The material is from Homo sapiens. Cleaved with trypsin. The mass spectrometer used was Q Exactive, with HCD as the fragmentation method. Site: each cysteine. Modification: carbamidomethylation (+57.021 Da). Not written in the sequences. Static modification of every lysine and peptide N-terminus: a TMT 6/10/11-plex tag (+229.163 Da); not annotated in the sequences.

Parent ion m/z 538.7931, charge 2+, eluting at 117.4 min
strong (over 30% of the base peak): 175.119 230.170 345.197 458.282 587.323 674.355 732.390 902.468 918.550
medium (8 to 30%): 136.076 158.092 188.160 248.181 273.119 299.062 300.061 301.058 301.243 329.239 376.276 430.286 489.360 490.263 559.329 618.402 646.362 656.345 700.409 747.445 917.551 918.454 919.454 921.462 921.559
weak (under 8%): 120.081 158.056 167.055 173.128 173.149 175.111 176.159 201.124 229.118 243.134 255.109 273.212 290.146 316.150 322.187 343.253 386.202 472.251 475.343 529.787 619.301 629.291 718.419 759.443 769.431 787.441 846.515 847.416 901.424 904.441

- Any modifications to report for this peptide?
  No reportable modification.

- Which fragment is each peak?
  y1+ = 175.119 | y2+ = 290.146 | y4+ = 490.263 | y5+ = 619.301 | y6+ = 732.390 | b1+ = 345.197 | b2+ = 458.282 | b3+ = 587.323 | b4+ = 674.355 | b5+ = 787.441 | b6+ = 902.468 | y1-NH3+ = 158.092 | y2-NH3+ = 273.119 | y3-NH3+ = 386.202 | y4-H2O+ = 472.251 | b4-H2O+ = 656.345 | b5-H2O+ = 769.431 | a2+ = 430.286 | a3+ = 559.329 | a4+ = 646.362 | a5+ = 759.443 | p-H2O++ = 529.787 | int SL-CO = 173.128 | int SL = 201.124 | int LD = 229.118 | int LE = 243.134 | int SLD = 316.150 | tag ion = 230.170

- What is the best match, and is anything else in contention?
  DLESLDR
P(correct): 99%